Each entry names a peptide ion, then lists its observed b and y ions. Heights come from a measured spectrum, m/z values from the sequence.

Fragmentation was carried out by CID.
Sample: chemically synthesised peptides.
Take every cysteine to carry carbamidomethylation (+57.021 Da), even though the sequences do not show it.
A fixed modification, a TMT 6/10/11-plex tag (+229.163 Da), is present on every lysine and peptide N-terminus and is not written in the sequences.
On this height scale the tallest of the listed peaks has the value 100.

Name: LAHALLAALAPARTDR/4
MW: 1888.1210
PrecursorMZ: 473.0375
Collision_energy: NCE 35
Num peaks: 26
175.1190 3 y(1)
262.8121 7 y(7)+++
276.1788 43 b(3)++
311.6974 61 b(4)++
343.2543 1 b(1)
358.1959 3 y(6)++
368.2394 47 b(5)++
385.5595 3 y(11)+++
393.7145 7 y(7)++
414.2914 11 b(2)
424.7814 41 b(6)++
446.9333 1 y(13)+++
450.2565 9 y(8)++
460.3000 20 b(7)++
485.7751 28 y(9)++
495.8185 8 b(8)++
521.2936 100 y(10)++
551.3503 11 b(3)
552.3605 6 b(9)++
572.3437 2 b(15)+++
577.8356 52 y(11)++
587.8791 2 b(10)++
622.3874 6 b(4)
634.3777 39 y(12)++
669.8962 19 y(13)++
735.4715 2 b(5)

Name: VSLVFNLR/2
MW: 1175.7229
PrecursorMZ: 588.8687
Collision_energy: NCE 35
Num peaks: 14
175.1190 9 y(1)
288.2030 4 y(2)
329.2386 30 b(1)
402.2459 4 y(3)
416.2707 17 b(2)
529.3547 34 b(3)
549.3143 15 y(4)
628.4232 75 b(4)
648.3828 18 y(5)
761.4669 17 y(6)
775.4915 36 b(5)
848.4988 100 y(7)
889.5345 55 b(6)
1002.6185 22 b(7)

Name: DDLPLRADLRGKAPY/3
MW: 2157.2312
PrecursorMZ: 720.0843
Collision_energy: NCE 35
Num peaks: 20
279.1339 1 y(2)
345.1971 4 b(1)
460.2241 15 b(2)
460.7794 3 y(6)++
470.2767 1 b(6)++
517.3214 100 y(7)++
563.3087 8 b(8)++
573.3082 3 b(3)
574.8349 1 y(8)++
610.3535 2 y(9)++
688.4040 2 y(10)++
697.9013 3 b(10)++
707.4290 2 y(4)
764.4504 5 y(5)
783.4450 1 b(5)
793.4724 2 y(12)++
850.0145 36 y(13)++
907.5280 8 y(14)++
1033.6356 7 y(7)
1125.6101 36 b(8)

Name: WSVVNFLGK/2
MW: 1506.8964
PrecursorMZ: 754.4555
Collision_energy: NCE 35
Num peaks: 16
376.2757 15 y(1)
416.2495 38 b(1)
433.2972 57 y(2)
503.2816 55 b(2)
546.3813 43 y(3)
602.3500 65 b(3)
693.4497 43 y(4)
701.4184 54 b(4)
807.4926 99 y(5)
815.4613 50 b(5)
906.5610 100 y(6)
962.5297 51 b(6)
1005.6295 36 y(7)
1075.6138 47 b(7)
1092.6615 96 y(8)
1132.6353 14 b(8)

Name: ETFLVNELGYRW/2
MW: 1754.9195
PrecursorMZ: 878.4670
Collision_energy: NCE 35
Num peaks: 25
359.2128 37 b(1)
361.1983 5 y(2)
412.2085 5 y(6)++
460.2605 28 b(2)
524.2616 8 y(3)
575.3062 5 y(9)++
581.2831 18 y(4)
607.3289 65 b(3)
648.8404 78 y(10)++
694.3671 100 y(5)
699.3643 3 y(11)++
720.4130 100 b(4)
776.4221 98 b(11)++
819.4814 85 b(5)
823.4097 15 y(6)
933.5243 38 b(6)
937.4526 57 y(7)
1036.5210 58 y(8)
1062.5669 100 b(7)
1149.6051 43 y(9)
1175.6510 33 b(8)
1232.6724 25 b(9)
1296.6736 38 y(10)
1395.7357 12 b(10)
1397.7212 63 y(11)